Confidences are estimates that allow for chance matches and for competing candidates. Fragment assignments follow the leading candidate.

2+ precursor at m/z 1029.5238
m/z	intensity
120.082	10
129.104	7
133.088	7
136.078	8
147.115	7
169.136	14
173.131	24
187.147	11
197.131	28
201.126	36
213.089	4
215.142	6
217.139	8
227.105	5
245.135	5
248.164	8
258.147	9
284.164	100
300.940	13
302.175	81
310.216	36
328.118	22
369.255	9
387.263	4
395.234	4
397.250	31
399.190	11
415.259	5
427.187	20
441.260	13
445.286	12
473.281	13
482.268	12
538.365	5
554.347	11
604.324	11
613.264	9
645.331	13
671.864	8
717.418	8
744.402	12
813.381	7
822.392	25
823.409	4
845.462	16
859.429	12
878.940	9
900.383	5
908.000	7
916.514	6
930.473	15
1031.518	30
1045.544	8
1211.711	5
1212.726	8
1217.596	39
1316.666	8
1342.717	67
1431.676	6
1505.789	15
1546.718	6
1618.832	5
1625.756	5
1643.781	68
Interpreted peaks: y1 (147.115), y2 (248.164), y3 (395.234), y4 (482.268), y5 (645.331), y6 (744.402), y7 (859.429), y8 (930.473), y9 (1031.518), y10 (1217.596), y11 (1316.666), y13 (1546.718), y14 (1643.781), y14 2+ (822.392), y15 2+ (878.940), b2 (201.126), b3 (302.175), b4 (415.259), y1-H2O (129.104), y14-H2O (1625.756), y14-H2O 2+ (813.381), b3-H2O (284.164), b4-H2O (397.250), a2 (173.131), a4 (387.263), internal LT-CO (187.147), internal LT-H2O (197.131), internal PD (213.089), internal LT (215.142), internal PDD (328.118), internal PDDV (427.187), imm. F (120.082), imm. Y (136.078)
Proposed peptide: SLTLPDDVWTADVYSFTK
Match confidence: 99%
Formula: C95H140N20O31; Monoisotopic mass: 2056.9993 Da; Mass error: +16.4 ppm; Intensity explained: 65%; Bonds covered: 15 of 17; Order not fixed by the main ion series: S1-L2

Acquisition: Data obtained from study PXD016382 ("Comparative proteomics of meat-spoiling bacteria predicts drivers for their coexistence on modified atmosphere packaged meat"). Experimental condition: material: bacterial cells; medium: meat simulation medium; time: exponential growth phase. Cleavage enzyme: trypsin. Acquisition details: instrument Q Exactive HF-X, fragmentation HCD.